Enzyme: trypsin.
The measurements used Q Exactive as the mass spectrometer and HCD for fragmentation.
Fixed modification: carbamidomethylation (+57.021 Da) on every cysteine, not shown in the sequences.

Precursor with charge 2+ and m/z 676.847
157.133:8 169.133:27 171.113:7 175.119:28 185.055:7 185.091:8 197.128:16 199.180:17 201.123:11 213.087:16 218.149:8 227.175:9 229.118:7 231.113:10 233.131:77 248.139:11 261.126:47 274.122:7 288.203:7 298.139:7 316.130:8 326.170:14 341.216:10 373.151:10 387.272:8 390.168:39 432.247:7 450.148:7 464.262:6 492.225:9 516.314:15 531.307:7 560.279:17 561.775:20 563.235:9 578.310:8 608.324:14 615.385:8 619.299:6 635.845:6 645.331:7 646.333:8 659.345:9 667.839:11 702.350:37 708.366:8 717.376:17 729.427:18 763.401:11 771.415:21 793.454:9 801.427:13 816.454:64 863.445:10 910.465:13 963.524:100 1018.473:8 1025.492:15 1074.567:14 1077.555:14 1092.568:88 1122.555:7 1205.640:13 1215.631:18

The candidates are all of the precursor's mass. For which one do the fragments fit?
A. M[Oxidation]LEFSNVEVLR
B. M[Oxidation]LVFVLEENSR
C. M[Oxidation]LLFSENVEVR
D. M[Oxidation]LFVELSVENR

The answer is A.

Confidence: 99%
Matched peaks: 175.119 = y1, 288.203 = y2, 387.272 = y3, 516.314 = y4, 615.385 = y5, 729.427 = y6, 816.454 = y7, 963.524 = y8, 1092.568 = y9, 1205.640 = y10, 261.126 = b2, 390.168 = b3, 1074.567 = y9-H2O, 197.128 = b2-CH4SO, 326.170 = b3-CH4SO, 233.131 = a2, 667.839 = parent-H2O++, 201.123 = VE-CO internal, 229.118 = VE internal